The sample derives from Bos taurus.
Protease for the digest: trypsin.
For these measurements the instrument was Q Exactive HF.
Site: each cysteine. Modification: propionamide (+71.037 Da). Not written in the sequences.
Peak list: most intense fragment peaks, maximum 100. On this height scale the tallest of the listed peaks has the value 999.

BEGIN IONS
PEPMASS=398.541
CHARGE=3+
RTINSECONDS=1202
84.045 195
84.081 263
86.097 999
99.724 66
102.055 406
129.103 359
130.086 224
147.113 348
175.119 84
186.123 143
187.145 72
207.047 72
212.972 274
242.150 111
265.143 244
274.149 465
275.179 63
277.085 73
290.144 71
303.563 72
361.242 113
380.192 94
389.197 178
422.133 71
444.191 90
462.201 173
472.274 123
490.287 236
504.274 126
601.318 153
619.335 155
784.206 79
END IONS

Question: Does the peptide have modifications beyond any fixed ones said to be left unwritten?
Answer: Yes. Mods: oxidation on M3.

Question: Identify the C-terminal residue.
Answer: K = lysine.

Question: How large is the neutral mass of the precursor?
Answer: 1192.601 Da. Working: subtract the proton mass 1.00728 from the m/z, then multiply by 3.

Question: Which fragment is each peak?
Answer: {"immonium L/I": 86.097, "immonium E": 102.055, "y1-H2O+": 129.103, "y1+": 147.113, "immonium K-NH3": 84.081, "y4+": 490.287, "y1-NH3+": 130.086, "immonium E-H2O": 84.045, "b4+": 462.201, "y5+": 619.335, "y5-H2O+": 601.318, "b2+": 186.123, "y4-H2O+": 472.274, "y3+": 361.242, "b4-H2O+": 444.191, "int. M[Oxidation]E": 277.085}

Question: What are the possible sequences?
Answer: GKM[Oxidation]ELEETIK, 99%

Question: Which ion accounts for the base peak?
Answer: The ion at m/z 86.097 is immonium L/I, corresponding to the immonium ion of leucine or isoleucine.

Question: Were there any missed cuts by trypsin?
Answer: 1 missed: after K2.